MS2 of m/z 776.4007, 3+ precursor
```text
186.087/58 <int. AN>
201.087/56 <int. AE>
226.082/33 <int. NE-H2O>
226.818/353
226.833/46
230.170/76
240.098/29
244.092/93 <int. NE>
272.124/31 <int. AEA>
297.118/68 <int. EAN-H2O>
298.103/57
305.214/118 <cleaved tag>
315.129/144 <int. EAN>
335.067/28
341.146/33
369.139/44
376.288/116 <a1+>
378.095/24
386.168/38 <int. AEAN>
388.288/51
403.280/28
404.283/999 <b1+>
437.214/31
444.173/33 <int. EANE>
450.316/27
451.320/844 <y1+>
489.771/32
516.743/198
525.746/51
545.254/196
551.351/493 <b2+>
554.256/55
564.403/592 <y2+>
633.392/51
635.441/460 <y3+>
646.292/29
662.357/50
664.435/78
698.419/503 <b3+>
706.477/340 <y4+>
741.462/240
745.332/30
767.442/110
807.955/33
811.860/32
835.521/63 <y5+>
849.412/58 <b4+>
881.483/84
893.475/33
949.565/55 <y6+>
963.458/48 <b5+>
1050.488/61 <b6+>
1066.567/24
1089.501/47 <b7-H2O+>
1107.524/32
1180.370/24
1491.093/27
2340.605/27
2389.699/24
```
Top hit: [+304.2071]-VFFC[+47.9847]NSGAEANEAALK[+304.2071]
Match confidence: fairly confident, 90%
Lower-ranked matches: none in contention
Theoretical neutral mass: 2326.1760 Da; Explained intensity: 70%; Bond coverage: 12 of 15; Neutral mass: 2326.180 Da; Order taken from the database: G7-A10

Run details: Peptides were produced with trypsin as the protease. The peptides were measured on Orbitrap Fusion Lumos.